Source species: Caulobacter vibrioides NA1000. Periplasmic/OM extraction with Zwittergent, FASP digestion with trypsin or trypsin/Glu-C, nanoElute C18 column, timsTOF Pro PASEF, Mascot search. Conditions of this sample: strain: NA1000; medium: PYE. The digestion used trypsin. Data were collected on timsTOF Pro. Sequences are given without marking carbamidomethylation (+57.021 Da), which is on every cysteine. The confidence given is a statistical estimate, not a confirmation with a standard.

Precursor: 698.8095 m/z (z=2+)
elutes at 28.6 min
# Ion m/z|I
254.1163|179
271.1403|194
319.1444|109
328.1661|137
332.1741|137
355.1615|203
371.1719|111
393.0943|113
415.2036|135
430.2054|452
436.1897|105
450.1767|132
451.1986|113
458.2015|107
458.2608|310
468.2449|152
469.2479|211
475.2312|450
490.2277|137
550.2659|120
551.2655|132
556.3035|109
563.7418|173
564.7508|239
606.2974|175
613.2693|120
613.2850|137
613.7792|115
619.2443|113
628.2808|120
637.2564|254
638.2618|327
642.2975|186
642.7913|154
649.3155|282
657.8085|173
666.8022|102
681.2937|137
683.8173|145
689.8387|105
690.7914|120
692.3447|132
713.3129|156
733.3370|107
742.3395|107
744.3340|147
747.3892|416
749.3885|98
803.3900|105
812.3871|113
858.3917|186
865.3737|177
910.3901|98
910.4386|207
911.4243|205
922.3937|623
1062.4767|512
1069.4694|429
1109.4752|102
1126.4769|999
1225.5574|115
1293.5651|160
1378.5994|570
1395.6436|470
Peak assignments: b3-NH3+ (254.1163), b3+ (271.1403), b4+ (328.1661), y3+ (451.1986), b5-NH3+ (458.2015), b5+ (475.2312), y10++ (563.7418), y11++ (613.2850), y5-H2O+ (619.2443), y5+ (637.2564), b8-H2O+ (742.3395), y8-CH4SO+ (858.3917), y7+ (865.3737), y8+ (922.3937), y9+ (1069.4694), y10-NH3+ (1109.4752), y10+ (1126.4769), y11+ (1225.5574)
Call: NGVGFGDLGEM[+15.9949]ER
P(correct): 0.99
Next best: n/a
Modified residues: oxidation on M11
Theoretical neutral mass: 1395.6089 Da
Precursor mass error: -3.2 ppm
Bonds covered: 7 of 12